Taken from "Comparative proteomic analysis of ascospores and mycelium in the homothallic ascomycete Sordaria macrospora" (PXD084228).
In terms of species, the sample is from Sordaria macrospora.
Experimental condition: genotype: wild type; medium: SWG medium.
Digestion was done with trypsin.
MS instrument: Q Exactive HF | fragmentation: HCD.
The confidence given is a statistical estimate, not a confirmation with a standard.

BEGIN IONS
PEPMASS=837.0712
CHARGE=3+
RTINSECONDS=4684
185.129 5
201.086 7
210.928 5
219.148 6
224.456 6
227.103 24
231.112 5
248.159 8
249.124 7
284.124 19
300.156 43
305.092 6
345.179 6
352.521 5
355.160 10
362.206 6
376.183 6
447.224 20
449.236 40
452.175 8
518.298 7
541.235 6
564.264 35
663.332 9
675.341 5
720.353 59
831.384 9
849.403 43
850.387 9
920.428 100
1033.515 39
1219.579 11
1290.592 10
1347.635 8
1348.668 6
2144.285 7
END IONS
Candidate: GLEFVEFNPEGAWLAEGVDSNTK
Reliability: very strong
PTMs: none
Elemental formula: C113H165N27O38
Precursor error: +4.3 ppm
Share of listed intensity explained: 85%
Bonds covered: 15 of 22
Source protein: DUF866 domain protein (SMACR_06259, A0A8S8ZHK9)
Protein positions: 104-126
Observed mass: 2508.192 Da
Residues the ladder does not order: G1-E3, V5-E6, F7-P9, W13-L14, T22-K23
Fragment annotation:
internal LA 185.13
internal AE 201.09
internal PE 227.10
y2 248.16
internal PEG 284.12
b3 300.16
y3-NH3 345.18
internal PEGA 355.16
y3 362.21
b4 447.22
y4 449.24
y5 564.26
y6 663.33
b6 675.34
y7 720.35
p-NH3+++ 831.38
y8 849.40
y9 920.43
b9 1033.52
b11 1219.58
b12 1290.59
y13 1347.64